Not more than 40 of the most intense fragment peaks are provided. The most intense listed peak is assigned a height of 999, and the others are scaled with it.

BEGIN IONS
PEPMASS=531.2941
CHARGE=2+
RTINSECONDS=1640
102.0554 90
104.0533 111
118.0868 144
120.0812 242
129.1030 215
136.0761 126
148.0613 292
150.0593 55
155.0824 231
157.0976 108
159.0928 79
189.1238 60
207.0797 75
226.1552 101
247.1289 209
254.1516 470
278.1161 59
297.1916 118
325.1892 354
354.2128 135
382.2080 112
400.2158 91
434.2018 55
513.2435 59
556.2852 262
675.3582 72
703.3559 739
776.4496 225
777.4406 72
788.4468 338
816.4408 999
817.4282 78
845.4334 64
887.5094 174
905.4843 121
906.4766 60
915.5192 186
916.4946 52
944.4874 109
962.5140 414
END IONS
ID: VGEGGRLFGAV
Confidence in the match: 0.99
Other possibilities: -
Backbone bonds with an ion: 7 of 10; Protein match: Large ribosomal subunit protein bL9 (rplI, A0A1M6D412); Residues: 83-93
Peak assignments: [(102.0554, "immonium E"), (118.0868, "y1"), (120.0812, "immonium F"), (129.1030, "a2"), (157.0976, "b2"), (189.1238, "y2"), (400.2158, "b8-NH3++"), (556.2852, "b6"), (776.4496, "y8"), (788.4468, "a8"), (816.4408, "b8"), (905.4843, "y9"), (944.4874, "b10"), (962.5140, "y10")]

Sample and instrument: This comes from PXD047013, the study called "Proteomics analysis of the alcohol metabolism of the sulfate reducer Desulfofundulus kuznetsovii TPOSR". Sample organism: Desulfofundulus sp. TPOSR. Conditions of this sample: strain: TPOSR (DSM 110707); genome: GCF_011393055.1; material: cells; treatment: methanol (20 mM) as electron donor; time: mid-exponential phase. The digestion used trypsin. Recorded with HCD fragmentation (instrument: Orbitrap Exploris 480).